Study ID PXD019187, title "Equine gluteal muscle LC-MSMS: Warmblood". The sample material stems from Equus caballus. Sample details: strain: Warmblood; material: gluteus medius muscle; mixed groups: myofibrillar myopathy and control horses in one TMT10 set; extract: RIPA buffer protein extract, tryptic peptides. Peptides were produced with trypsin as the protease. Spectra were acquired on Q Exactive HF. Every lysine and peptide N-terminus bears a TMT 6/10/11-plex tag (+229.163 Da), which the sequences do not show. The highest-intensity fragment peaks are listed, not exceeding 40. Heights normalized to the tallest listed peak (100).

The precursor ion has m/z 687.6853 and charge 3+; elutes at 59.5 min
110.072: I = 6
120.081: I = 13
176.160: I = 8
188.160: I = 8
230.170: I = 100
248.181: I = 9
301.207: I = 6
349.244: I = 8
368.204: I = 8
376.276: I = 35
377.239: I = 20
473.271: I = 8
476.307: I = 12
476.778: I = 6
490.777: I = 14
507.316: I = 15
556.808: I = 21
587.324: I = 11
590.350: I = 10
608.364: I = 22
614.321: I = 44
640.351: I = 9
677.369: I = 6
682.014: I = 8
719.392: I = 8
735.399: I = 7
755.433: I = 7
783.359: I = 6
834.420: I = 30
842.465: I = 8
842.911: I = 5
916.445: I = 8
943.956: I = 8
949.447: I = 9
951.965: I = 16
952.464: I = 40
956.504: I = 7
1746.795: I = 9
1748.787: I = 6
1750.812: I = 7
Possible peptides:
  FVNEDDRNSFTMK | confident, 99%
Modifications: only the fixed ones
Formula: C84[13C]8H143N21[15N]2O28S
Calculated monoisotopic mass: 2060.0403 Da
Mass error: -3.0 ppm
Order not shown by the fragments: none
Explained peaks:
110.072: I = 6 (unknown)
120.081: I = 13 (immonium F)
176.160: I = 8 (unknown)
188.160: I = 8 (unknown)
230.170: I = 100 (tag ion)
248.181: I = 9 (unknown)
301.207: I = 6 (unknown)
349.244: I = 8 (a1)
368.204: I = 8 (unknown)
376.276: I = 35 (y1)
377.239: I = 20 (b1)
473.271: I = 8 (unknown)
476.307: I = 12 (b2)
476.778: I = 6 (unknown)
490.777: I = 14 (unknown)
507.316: I = 15 (y2)
556.808: I = 21 (y7++)
587.324: I = 11 (unknown)
590.350: I = 10 (b3)
608.364: I = 22 (y3)
614.321: I = 44 (y8++)
640.351: I = 9 (unknown)
677.369: I = 6 (unknown)
682.014: I = 8 (prec-NH3+++)
719.392: I = 8 (b4)
735.399: I = 7 (unknown)
755.433: I = 7 (y4)
783.359: I = 6 (unknown)
834.420: I = 30 (b5)
842.465: I = 8 (y5)
842.911: I = 5 (y12++)
916.445: I = 8 (unknown)
943.956: I = 8 (unknown)
949.447: I = 9 (b6)
951.965: I = 16 (unknown)
952.464: I = 40 (unknown)
956.504: I = 7 (y6)
1746.795: I = 9 (unknown)
1748.787: I = 6 (unknown)
1750.812: I = 7 (unknown)